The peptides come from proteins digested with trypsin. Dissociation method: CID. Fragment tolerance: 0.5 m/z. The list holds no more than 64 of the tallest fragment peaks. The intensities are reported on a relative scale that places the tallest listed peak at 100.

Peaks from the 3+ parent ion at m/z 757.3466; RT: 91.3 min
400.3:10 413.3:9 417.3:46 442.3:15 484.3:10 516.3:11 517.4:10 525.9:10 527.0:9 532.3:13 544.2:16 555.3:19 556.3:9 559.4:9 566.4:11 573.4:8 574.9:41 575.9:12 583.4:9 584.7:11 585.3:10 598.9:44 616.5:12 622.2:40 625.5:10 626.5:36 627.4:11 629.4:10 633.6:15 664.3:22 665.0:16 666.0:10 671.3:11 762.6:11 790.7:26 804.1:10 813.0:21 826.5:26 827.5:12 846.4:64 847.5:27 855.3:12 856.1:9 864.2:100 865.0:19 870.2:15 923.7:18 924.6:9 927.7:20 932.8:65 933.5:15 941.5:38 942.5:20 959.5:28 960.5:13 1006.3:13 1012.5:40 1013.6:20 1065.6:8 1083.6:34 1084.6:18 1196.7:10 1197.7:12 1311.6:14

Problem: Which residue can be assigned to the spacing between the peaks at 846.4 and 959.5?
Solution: The match is leucine or isoleucine (L/I): gap 113.1, residue mass 113.1.

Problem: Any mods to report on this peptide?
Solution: No, nothing to report.

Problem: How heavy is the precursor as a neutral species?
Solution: 2269.018 Da, obtained as 3 × (m/z − 1.00728).

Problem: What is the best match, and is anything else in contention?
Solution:
- DGSFHFDREGYLVTNDNQR (0.99)

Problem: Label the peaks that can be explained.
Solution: [(417.3, "y(3)+"), (532.3, "y(4)+"), (544.2, "b(5)+"), (574.9, "b(10)++"), (622.2, "y(15)+++"), (671.3, "y(16)+++"), (762.6, "b(13)++"), (790.7, "y(13)++"), (813.0, "b(14)++"), (846.4, "y(7)+"), (847.5, "y(7)+ isotope"), (864.2, "y(14)++"), (870.2, "b(15)++"), (927.7, "b(16)++"), (932.8, "y(15)++"), (959.5, "y(8)+"), (960.5, "y(8)+ isotope"), (1006.3, "y(16)++"), (1311.6, "b(11)+")]

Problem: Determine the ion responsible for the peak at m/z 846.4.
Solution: The peak at m/z 846.4 is assigned to y(7)+, which represents the last 7 residues (VTNDNQR), charge 1+.

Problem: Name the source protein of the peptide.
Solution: Flagellar hook protein FlgE (AZI87_04380, A0A161PT66, Bdellovibrio bacteriovorus), residues 108 to 126; number of other genes with the same peptide: 1.

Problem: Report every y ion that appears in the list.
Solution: y3, y4, y7, y8, y13, y14, y15 and y16.